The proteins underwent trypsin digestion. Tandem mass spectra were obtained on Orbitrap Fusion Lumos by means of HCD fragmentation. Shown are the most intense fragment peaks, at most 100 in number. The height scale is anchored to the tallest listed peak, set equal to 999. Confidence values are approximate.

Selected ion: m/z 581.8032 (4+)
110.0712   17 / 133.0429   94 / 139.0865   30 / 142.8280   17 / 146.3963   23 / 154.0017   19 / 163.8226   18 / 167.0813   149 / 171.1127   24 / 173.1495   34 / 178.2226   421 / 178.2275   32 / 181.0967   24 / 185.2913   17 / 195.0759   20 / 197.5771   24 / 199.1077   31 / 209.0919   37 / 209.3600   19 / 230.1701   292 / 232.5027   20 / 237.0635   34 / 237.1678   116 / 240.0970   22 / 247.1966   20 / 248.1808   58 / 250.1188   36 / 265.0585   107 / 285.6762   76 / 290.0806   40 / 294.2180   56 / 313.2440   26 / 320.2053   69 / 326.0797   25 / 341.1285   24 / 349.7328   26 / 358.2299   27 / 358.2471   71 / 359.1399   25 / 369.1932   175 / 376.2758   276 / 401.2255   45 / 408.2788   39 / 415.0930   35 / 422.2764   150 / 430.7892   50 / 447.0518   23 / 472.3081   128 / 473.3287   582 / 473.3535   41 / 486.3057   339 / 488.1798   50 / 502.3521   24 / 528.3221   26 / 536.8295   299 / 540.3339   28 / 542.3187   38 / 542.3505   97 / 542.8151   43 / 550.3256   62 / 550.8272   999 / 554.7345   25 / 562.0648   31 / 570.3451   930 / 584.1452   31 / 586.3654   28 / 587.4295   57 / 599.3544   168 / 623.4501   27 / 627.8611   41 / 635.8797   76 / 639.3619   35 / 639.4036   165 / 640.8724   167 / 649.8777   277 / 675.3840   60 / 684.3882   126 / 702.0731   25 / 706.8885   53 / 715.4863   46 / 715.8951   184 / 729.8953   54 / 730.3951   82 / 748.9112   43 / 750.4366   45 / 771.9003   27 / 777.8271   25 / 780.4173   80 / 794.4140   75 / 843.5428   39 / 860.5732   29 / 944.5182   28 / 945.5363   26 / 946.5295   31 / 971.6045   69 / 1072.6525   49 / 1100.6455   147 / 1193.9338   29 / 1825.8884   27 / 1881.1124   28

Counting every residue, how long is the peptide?
It contains 13 residues.

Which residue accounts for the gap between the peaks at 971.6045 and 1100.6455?
The gap amounts to 129.0410; the matching residue is glutamate (E) at residue mass 129.0426.

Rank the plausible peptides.
(+229.16)-K(+229.16)QQQEPTC(+57.02)EPS(+79.97)PK(+229.16)
Posterior probability: 0.99

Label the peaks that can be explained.
y1 +K(+229.16) (376.2758), y2 +P (473.3287), y2²⁺ (237.1678), y4²⁺ +PS(+79.97) (369.1932), b1 +(+229.16)-K(+229.16) (587.4295), b1²⁺ (294.2180), b2 +Q (715.4863), b2²⁺ (358.2471), b3 +Q (843.5428), b3²⁺ (422.2764), b4 +Q (971.6045), b4²⁺ (486.3057), b5 +E (1100.6455), b5²⁺ (550.8272), b6²⁺ +P (599.3544), b7²⁺ +T (649.8777), b8²⁺ +C(+57.02) (729.8953), b9²⁺ +E (794.4140), y3-H3PO4 (542.3505), y4-H3PO4 (639.4036), y4-H3PO4²⁺ (320.2053), b2-NH3²⁺ (349.7328), b5-NH3²⁺ (542.3187), b7-H2O²⁺ (640.8724), a5 (1072.6525), int. PT-CO (171.1127), int. PT-H2O (181.0967), int. PT (199.1077), int. PS(+79.97)-CO (237.0635), int. PS(+79.97) (265.0585), int. C(+57.02)E (290.0806), int. PTC(+57.02)-H2O (341.1285), int. PTC(+57.02) (359.1399), int. EPTC(+57.02) (488.1798), Imm-C(cam) (133.0429), whole tag (230.1701), b5-NH3²⁺ 13C (542.8151), b8²⁺ 13C (730.3951)

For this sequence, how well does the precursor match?
A theoretical m/z of 581.8036 puts the error at -0.6 ppm.